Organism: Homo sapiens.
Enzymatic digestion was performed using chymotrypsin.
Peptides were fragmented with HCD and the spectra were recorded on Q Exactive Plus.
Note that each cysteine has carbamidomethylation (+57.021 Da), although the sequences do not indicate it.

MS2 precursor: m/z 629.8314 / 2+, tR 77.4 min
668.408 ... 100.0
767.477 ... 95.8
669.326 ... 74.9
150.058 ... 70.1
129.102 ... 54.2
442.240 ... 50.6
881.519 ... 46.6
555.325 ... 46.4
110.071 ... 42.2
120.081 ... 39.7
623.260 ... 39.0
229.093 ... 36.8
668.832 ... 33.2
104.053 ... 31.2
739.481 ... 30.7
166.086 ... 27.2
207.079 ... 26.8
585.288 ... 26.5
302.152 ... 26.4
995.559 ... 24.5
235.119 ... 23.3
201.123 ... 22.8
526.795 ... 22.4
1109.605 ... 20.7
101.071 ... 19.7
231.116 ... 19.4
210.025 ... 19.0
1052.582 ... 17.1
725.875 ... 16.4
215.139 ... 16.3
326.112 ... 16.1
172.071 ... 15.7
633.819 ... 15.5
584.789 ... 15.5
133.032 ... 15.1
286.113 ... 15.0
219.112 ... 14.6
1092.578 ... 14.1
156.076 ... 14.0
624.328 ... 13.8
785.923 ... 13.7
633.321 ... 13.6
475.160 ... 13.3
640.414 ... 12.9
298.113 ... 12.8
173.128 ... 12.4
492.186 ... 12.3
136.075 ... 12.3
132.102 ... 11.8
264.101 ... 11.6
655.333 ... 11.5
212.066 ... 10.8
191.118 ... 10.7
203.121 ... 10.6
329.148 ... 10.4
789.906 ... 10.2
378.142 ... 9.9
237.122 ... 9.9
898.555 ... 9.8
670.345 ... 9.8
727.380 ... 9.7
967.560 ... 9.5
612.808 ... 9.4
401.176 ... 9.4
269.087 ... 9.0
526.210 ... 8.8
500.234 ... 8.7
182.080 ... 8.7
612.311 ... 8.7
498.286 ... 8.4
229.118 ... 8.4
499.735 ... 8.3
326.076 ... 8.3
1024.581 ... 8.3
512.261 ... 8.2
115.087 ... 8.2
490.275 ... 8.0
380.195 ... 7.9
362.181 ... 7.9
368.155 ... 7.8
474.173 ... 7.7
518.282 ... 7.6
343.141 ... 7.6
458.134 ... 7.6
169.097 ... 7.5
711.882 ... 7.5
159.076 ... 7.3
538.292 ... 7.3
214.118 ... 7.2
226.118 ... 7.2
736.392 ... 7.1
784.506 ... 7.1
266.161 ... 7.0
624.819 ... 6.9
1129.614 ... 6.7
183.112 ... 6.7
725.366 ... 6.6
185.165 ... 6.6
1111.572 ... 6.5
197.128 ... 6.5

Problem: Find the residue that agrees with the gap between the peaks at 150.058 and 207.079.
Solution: The match is glycine (G): gap 57.021, residue mass 57.021.

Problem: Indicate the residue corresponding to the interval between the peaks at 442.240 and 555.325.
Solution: Taking the difference yields 113.085, in agreement with leucine or isoleucine (L/I), residue mass 113.084.

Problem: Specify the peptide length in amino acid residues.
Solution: 12 residues.

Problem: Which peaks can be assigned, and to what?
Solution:
- 150.058: y1
- 207.079: y2
- 264.101: y3
- 378.142: y4
- 492.186: y5
- 442.240: b4
- 555.325: b5
- 668.408: b6
- 767.477: b7
- 881.519: b8
- 995.559: b9
- 498.286: b9++
- 1052.582: b10
- 526.795: b10++
- 1109.605: b11
- 475.160: y5-NH3
- 538.292: b5-NH3
- 518.282: b10-NH3++
- 1092.578: b11-NH3
- 640.414: a6
- 739.481: a7
- 967.560: a9
- 1024.581: a10
- 229.093: internal NGG
- 286.113: internal NNG
- 104.053: Imm-M

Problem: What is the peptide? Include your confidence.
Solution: GRIDILVNNGGM [confident, 99%]

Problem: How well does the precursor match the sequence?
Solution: Expected m/z 629.8323; deviation -1.4 ppm.

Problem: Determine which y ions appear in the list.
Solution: y1, y2, y3, y4 and y5.

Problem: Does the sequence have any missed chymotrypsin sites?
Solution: 1 (after L6).